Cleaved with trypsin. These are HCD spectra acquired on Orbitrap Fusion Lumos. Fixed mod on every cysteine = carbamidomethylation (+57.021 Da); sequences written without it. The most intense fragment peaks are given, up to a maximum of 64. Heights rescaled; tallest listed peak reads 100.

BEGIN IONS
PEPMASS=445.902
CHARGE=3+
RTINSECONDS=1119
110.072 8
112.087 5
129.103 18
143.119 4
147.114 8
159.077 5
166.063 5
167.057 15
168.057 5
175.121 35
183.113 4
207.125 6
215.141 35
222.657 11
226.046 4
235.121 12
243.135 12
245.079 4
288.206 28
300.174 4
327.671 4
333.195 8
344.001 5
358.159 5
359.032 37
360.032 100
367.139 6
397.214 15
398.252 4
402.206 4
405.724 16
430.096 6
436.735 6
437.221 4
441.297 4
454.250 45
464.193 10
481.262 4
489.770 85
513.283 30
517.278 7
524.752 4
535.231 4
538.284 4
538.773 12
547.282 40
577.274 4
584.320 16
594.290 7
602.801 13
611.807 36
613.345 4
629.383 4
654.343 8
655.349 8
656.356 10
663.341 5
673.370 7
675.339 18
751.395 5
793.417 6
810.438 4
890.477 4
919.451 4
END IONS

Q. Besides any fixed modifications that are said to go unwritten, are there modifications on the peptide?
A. Yes. Modification(s): deamidation on Q2.

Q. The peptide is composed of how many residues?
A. Number of residues: 11.

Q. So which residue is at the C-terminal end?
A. Arginine (R).

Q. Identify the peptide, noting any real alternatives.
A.
1. LQ(deam)DAPHNDLRR (near certain, 99%)

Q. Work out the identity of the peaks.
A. immonium H at 110.072, immonium R-NH3 at 112.087, y1 at 175.121, int. PH-CO at 207.125, a2 at 215.141, y3²⁺ at 222.657, int. PH at 235.121, b2 at 243.135, int. Q(deam)D at 245.079, b3 at 358.159, int. HND at 367.139, y6-NH3²⁺ at 397.214, y6²⁺ at 405.724, y7²⁺ at 454.250, int. PHND at 464.193, y8-NH3²⁺ at 481.262, y8²⁺ at 489.770, y9-H2O²⁺ at 538.284, y9-NH3²⁺ at 538.773, y9²⁺ at 547.282, int. PHNDL at 577.274, y10-H2O²⁺ at 602.801, y10²⁺ at 611.807, y5-NH3 at 656.356, y5 at 673.370, y6-NH3 at 793.417, y6 at 810.438, y7-NH3 at 890.477

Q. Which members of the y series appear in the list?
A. y1, y3, y5, y6, y7, y8, y9 and y10.

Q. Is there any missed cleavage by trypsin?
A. Missed cleavages: 1; C-terminal to R10.